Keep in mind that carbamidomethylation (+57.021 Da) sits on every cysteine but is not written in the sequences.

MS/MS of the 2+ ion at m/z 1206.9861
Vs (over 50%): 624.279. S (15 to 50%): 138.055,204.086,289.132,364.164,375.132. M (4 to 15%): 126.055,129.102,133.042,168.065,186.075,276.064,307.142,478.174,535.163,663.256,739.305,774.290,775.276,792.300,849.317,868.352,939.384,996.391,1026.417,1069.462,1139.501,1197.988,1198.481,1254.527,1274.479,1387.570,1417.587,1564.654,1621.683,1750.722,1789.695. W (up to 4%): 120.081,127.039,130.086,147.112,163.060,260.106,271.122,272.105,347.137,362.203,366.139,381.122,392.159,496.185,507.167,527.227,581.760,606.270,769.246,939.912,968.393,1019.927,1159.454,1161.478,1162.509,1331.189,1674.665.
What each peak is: 120.081 -> imm(F) | 129.102 -> y1-H2O | 130.086 -> y1-NH3 | 133.042 -> a1 | 147.112 -> y1 | 260.106 -> internal VC | 276.064 -> b2 | 289.132 -> y2-H2O | 307.142 -> y2 | 347.137 -> a3 | 364.164 -> y3 | 375.132 -> b3 | 507.167 -> a4 | 535.163 -> b4 | 663.256 -> b5 | 774.290 -> b6-H2O | 775.276 -> b6-NH3 | 792.300 -> b6 | 849.317 -> b7 | 939.384 -> y8 | 939.912 -> y16 2+ | 968.393 -> a8 | 996.391 -> b8 | 1019.927 -> y17 2+ | 1026.417 -> y9 | 1069.462 -> y18 2+ | 1139.501 -> y10 | 1159.454 -> b9 | 1197.988 -> precursor-H2O 2+ | 1198.481 -> precursor-NH3 2+ | 1254.527 -> y11 | 1274.479 -> b10 | 1387.570 -> b11 | 1417.587 -> y12 | 1564.654 -> y13 | 1621.683 -> y14 | 1750.722 -> y15
Likeliest peptide: CDVCKEGFYDLSSEDPFGCK
Match confidence: 0.99
Modifications: only the fixed ones | Monoisotopic mass: 2411.9708 Da | From protein: Laminin subunit beta-1 (LAMB1, P07942) | Location: 437-456 | Order taken from the database: C1-D2, S13-F17

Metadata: The sample was sourced from Homo sapiens. Recorded for this sample: method: strong cation exchange fractionation; extract: strong cation exchange peptide fraction; fraction: SCX fraction 4. The peptide ions were fragmented by HCD.